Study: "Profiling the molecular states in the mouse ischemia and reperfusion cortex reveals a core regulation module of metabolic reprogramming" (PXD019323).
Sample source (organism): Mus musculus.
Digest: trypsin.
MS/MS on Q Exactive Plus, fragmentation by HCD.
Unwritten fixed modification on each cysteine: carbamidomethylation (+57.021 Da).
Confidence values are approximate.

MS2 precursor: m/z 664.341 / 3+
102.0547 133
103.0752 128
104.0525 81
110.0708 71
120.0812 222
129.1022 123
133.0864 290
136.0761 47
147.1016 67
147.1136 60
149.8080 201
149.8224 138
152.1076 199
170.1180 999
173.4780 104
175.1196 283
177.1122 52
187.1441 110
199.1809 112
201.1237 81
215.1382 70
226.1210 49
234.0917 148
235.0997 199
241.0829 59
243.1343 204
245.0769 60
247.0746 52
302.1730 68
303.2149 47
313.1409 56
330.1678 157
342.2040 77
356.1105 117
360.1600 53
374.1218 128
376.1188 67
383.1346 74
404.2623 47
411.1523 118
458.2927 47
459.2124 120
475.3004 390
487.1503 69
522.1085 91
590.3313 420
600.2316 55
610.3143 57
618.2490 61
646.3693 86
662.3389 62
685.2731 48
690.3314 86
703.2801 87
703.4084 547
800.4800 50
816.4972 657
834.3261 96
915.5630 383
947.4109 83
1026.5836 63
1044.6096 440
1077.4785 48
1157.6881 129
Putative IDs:
* DK[hydroxyisobutyryl]EEDMLEVLLDATKR | very likely
Mods: hydroxyisobutyrylation on K2 | Calculated mass: 1989.9929 Da | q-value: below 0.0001 | Organism: Mus musculus
Identified fragments: 175.1196 [y1], 303.2149 [y2], 152.1076 [y2++], 404.2623 [y3], 475.3004 [y4], 590.3313 [y5], 703.4084 [y6], 816.4972 [y7], 915.5630 [y8], 458.2927 [y8++], 1044.6096 [y9], 1157.6881 [y10], 330.1678 [b2], 459.2124 [b3], 703.2801 [b5], 834.3261 [b6], 947.4109 [b7], 1026.5836 [y9-H2O], 313.1409 [b2-NH3], 685.2731 [b5-H2O], 302.1730 [a2], 215.1382 [int. LE-CO], 243.1343 [int. LE], 245.0769 [int. ED], 247.0746 [int. DM], 342.2040 [int. LEV], 356.1105 [int. EED-H2O], 360.1600 [int. DML], 374.1218 [int. EED], 376.1188 [int. EDM], 102.0547 [imm. E], 104.0525 [imm. M]